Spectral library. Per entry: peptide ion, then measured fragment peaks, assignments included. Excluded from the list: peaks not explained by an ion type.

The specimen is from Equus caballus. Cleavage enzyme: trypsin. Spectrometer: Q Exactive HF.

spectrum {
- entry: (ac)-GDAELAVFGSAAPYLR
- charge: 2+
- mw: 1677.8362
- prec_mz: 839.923
> 120.081 [49] [immonium F]
> 136.076 [34] [immonium Y]
> 158.092 [41] [y(1)-NH3]
> 175.119 [210] [y(1)]
> 185.128 [23] [internal LA]
> 187.071 [26] [a(2)]
> 201.087 [192] [internal AE]
> 215.066 [110] [b(2)]
> 233.128 [95] [internal PY-CO]
> 258.108 [218] [a(3)]
> 261.123 [139] [internal PY]
> 271.176 [70] [y(2)-NH3]
> 286.103 [776] [b(3)]
> 288.202 [29] [y(2)]
> 314.171 [31] [internal AEL]
> 316.113 [81] [internal DAE]
> 332.160 [29] [internal APY]
> 374.207 [58] [internal PYL]
> 397.135 [43] [b(4)-H2O]
> 415.145 [999] [b(4)]
> 434.239 [28] [y(3)-NH3]
> 510.219 [28] [b(5)-H2O]
> 528.229 [433] [b(5)]
> 531.292 [160] [y(4)-NH3]
> 548.319 [247] [y(4)]
> 599.266 [178] [b(6)]
> 602.328 [25] [y(5)-NH3]
> 619.355 [108] [y(5)]
> 690.392 [67] [y(6)]
> 777.424 [70] [y(7)]
> 834.445 [216] [y(8)]
> 981.514 [262] [y(9)]
> 1080.582 [112] [y(10)]
> 1151.619 [84] [y(11)]
> 1264.704 [22] [y(12)]
}
Confidence in the match: confident, 99%

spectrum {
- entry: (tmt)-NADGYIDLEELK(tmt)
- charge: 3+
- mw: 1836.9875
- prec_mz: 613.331
> 136.075 [505] [immonium Y]
> 201.123 [316] [internal ID-CO]
> 215.138 [89] [internal LE-CO]
> 229.118 [216] [internal ID]
> 230.170 [619] [whole tag]
> 243.134 [69] [internal LE]
> 344.212 [138] [b(1)]
> 376.275 [999] [y(1)]
> 415.249 [85] [b(2)]
> 489.359 [543] [y(2)]
> 530.277 [457] [b(3)]
> 587.298 [689] [b(4)]
> 600.392 [90] [y(3)-H2O]
> 618.402 [386] [y(3)]
> 722.366 [453] [a(5)]
> 729.435 [75] [y(4)-H2O]
> 747.444 [193] [y(4)]
> 750.361 [855] [b(5)]
> 863.445 [94] [b(6)]
> 978.472 [617] [b(7)]
}
Confidence in the match: confident, 99%

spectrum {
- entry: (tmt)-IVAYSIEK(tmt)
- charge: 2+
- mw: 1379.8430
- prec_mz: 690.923
> 230.170 [999] [whole tag]
> 315.259 [197] [a(1)]
> 343.254 [333] [b(1)]
> 376.275 [239] [y(1)]
> 442.322 [177] [b(2)]
> 505.318 [109] [y(2)]
> 513.359 [169] [b(3)]
> 618.401 [55] [y(3)]
> 676.422 [77] [b(4)]
> 705.434 [100] [y(4)]
> 763.455 [81] [b(5)]
> 868.497 [93] [y(5)]
> 939.539 [81] [y(6)]
> 1038.603 [93] [y(7)]
}
Confidence in the match: confident, 99%